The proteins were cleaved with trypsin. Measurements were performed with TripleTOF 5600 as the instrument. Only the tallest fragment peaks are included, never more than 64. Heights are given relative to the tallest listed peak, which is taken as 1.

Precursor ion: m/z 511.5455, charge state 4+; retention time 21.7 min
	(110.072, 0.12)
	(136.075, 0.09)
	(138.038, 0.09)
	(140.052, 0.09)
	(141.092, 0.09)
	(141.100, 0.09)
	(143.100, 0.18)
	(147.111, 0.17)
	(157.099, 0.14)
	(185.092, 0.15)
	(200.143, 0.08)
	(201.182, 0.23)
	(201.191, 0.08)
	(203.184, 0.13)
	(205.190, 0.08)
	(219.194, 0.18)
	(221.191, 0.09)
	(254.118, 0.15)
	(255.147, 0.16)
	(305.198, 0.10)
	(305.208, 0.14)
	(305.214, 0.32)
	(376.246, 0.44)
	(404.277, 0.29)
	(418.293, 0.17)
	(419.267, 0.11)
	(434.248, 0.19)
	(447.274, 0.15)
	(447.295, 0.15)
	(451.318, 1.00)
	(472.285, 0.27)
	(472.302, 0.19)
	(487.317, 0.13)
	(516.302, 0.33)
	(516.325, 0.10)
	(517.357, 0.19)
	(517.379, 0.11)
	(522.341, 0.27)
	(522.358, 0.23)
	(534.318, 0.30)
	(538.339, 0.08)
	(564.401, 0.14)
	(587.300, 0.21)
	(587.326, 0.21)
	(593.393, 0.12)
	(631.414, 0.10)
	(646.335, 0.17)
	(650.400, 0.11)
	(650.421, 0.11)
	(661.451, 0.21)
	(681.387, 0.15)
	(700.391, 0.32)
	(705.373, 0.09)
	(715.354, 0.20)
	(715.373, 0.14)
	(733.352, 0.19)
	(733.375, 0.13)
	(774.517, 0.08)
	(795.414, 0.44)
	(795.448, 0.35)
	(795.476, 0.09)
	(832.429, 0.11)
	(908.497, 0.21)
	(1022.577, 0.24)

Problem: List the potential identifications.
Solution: [+304.2054]-AASFNIIPSSTGAAK[+304.2054]
Probability: 0.99

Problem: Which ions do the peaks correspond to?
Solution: 305.214 [intact tag]; 376.246 [b1]; 447.295 [b2]; 451.318 [y1]; 516.302 [b3-H2O]; 522.358 [y2]; 534.318 [b3]; 593.393 [y3]; 650.421 [y4]; 681.387 [b4]; 908.497 [b6]; 1022.577 [y8]

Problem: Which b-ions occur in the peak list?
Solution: b1, b2, b3, b4 and b6.

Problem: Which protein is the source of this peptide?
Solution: Glyceraldehyde-3-phosphate dehydrogenase (Ahy_A10g050542, A0A445B9L1), residues 205 to 219 (shared; other genes: 5).

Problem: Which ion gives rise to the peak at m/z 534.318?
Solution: Identity of m/z 534.318: b3 - the first 3 residues (AAS), charge 1+.

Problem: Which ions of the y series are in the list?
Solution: y1, y2, y3, y4 and y8.